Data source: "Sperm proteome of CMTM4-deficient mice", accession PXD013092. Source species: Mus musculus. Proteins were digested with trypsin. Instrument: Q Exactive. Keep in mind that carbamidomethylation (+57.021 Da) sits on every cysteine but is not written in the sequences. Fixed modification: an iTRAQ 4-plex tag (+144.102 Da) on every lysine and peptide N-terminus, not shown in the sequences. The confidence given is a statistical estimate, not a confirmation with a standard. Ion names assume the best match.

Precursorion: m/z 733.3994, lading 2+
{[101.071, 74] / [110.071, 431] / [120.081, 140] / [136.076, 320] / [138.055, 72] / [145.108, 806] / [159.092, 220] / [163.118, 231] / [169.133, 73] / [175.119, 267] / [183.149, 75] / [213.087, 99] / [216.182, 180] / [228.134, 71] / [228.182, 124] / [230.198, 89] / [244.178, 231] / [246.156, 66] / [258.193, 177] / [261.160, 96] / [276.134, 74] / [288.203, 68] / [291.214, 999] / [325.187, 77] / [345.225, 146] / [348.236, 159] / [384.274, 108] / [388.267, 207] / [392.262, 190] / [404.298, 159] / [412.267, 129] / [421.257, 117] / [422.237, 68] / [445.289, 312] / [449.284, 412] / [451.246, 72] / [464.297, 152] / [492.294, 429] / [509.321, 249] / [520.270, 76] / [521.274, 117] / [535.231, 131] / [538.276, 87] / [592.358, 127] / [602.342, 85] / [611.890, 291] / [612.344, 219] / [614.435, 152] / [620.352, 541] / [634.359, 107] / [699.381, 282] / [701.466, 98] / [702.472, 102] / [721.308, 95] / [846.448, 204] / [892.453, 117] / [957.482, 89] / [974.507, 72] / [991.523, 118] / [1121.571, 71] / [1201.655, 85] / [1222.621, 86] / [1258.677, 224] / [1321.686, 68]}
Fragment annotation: 291.214 [y1+ +K] | 392.262 [y2+ +T] | 449.284 [y3+ +G] | 612.344 [y4+ +Y] | 699.381 [y5+ +S] | 846.448 [y6+ +F] | 974.507 [y7+ +Q] | 1121.571 [y8+ +F] | 1222.621 [y9+ +T] | 244.178 [b1+ +V] | 345.225 [b2+ +T] | 492.294 [b3+ +F] | 620.352 [b4+ +Q] | 957.482 [y7-NH3+] | 602.342 [b4-H2O+] | 216.182 [a1+] | 464.297 [a3+] | 592.358 [a4+] | 276.134 [internal FQ] | 101.071 [imm Q] | 120.081 [imm F] | 136.076 [imm Y] | 145.108 [cleaved tag]
Likeliest peptide: VTFQFSYGTK - 99%
Modifications: only the fixed ones | Theoretical neutral mass: 1464.7857 Da | Precursor error: -1.0 ppm | Matched intensity: 51% | Bond coverage: 9 of 9 | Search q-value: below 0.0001 | Organism: Mus musculus